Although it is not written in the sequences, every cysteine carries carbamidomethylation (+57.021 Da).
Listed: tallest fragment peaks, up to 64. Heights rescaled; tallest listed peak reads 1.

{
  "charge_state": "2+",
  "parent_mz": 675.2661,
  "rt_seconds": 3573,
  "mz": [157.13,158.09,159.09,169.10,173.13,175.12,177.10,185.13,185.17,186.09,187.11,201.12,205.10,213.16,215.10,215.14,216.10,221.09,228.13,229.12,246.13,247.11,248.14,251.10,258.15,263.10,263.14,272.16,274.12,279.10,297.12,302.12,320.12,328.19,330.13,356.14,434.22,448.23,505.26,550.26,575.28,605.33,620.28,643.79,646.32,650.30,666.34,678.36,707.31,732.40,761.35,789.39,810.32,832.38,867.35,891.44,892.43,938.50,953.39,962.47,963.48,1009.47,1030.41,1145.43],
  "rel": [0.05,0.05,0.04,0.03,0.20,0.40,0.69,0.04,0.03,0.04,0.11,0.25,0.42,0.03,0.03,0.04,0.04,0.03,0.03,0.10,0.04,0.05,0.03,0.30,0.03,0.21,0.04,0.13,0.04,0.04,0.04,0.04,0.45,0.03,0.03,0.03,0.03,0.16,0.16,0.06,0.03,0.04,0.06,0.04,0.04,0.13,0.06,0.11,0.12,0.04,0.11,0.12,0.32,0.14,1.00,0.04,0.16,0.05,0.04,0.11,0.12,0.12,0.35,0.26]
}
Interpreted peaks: y1 at 175.12 | y3 at 434.22 | y4 at 505.26 | y5 at 620.28 | y6 at 707.31 | y7 at 867.35 | y8 at 1030.41 | b2 at 263.10 | b3 at 320.12 | y1-NH3 at 158.09 | b3-H2O at 302.12
Call: FDGYCSDAVCR [low, 55%]; or FDYGCSDAVCR [very low, 15%]
Neutral mass: 1348.518 Da

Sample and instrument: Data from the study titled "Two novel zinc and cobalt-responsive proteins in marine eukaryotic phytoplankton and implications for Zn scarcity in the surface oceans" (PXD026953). The sample was digested using trypsin. Tandem mass spectra were obtained on Q Exactive.